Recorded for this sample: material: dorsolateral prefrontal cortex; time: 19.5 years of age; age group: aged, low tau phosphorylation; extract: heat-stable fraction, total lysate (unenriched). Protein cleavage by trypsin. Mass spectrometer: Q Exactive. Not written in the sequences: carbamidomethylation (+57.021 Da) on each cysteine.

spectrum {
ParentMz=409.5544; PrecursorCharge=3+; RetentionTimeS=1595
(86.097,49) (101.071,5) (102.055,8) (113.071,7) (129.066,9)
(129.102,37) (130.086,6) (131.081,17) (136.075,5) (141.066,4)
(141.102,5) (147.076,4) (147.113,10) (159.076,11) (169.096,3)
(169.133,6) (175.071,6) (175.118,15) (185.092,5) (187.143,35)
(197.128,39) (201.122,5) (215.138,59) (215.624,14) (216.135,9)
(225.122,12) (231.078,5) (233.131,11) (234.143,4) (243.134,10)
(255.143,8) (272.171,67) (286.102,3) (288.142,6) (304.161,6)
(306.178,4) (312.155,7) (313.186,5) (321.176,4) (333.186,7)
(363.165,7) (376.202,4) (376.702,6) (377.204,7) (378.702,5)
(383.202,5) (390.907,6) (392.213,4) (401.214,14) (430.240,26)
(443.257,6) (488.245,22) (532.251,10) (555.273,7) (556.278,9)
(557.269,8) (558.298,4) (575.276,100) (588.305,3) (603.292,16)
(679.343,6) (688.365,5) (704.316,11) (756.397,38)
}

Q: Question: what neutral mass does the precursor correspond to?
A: Taking the proton mass 1.00728 off the m/z and then multiplying by 3 gives 1225.641 Da.

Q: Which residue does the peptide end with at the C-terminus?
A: Arginine [R].

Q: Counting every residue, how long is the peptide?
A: It contains 13 residues.

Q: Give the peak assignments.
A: 756.397 [y8] | 430.240 [y4] | 131.081 [a2] | 175.118 [y1] | 215.624 [y4++] | 159.076 [b2] | 333.186 [y3] | 378.702 [y8++] | 141.066 [b2-H2O] | 588.305 [y6]

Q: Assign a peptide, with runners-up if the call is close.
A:
* ASPSKPASAPASR (confidence 0.99)

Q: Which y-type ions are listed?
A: y1, y3, y4, y6 and y8.

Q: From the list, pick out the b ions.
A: b2.

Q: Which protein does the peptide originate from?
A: Microtubule-associated protein (MAP4, F7BEU8, Macaca mulatta), residues 1914 to 1926 (not unique: other genes encoding it, 2).

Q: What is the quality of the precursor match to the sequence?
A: m/z (calc) = 409.5544; error = -0.1 ppm.